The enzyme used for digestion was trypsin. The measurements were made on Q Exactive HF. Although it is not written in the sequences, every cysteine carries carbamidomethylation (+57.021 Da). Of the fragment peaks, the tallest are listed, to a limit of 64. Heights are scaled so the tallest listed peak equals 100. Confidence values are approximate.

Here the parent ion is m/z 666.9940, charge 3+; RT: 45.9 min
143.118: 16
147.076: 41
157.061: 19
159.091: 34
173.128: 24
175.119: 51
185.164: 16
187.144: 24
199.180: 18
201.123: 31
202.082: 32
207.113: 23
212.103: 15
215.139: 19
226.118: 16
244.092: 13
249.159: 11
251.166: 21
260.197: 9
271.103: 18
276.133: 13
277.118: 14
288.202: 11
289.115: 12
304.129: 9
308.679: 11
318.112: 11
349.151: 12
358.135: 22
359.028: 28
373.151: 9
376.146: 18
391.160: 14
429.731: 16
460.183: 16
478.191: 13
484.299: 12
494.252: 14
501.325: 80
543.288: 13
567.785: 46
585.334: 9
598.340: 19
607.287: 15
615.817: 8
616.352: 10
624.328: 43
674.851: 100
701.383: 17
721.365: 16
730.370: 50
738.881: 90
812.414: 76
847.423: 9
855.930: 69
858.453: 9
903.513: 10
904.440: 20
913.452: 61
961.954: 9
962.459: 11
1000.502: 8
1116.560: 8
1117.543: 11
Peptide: SSNSFQTLFENQN(deam)GRIR
Probability correct: 99%
Modified residues: deamidation on N13 | Theoretical neutral mass: 1997.9555 Da | Explained intensity: 69% | Bonds covered: 12 of 16 | Measured neutral mass: 1997.960 Da | Residues the ladder does not order: S1-N3, N11-Q12, G14-R15
Identified fragments:
  674.851 y(11)(2+)
  738.881 y(12)(2+)
  501.325 y(4)
  812.414 y(13)(2+)
  855.930 y(14)(2+)
  175.119 y(1)
  730.370 y(12)-NH3(2+)
  567.785 y(9)(2+)
  624.328 y(10)(2+)
  147.076 a(2)
  202.082 int(SN)
  187.144 int(TL-CO)
  358.135 b(4)-H2O
  251.166 y(4)(2+)
  904.440 y(15)-NH3(2+)
  215.139 int(TL)
  157.061 b(2)-H2O
  271.103 b(3)-H2O
  376.146 b(4)
  429.731 y(7)(2+)
  391.160 int(FEN)
  494.252 y(8)(2+)
  277.118 int(FE)
  276.133 int(FQ)
  244.092 int(EN)
  289.115 b(3)
  484.299 y(4)-NH3
  349.151 int(NSF)
  1117.543 y(9)-NH3
  308.679 y(5)(2+)
  288.202 y(2)
  616.352 y(5)
  373.151 int(FEN-H2O)
  858.453 y(7)
  847.423 y(14)-NH3(2+)
  615.817 y(10)-NH3(2+)
  1116.560 y(9)-H2O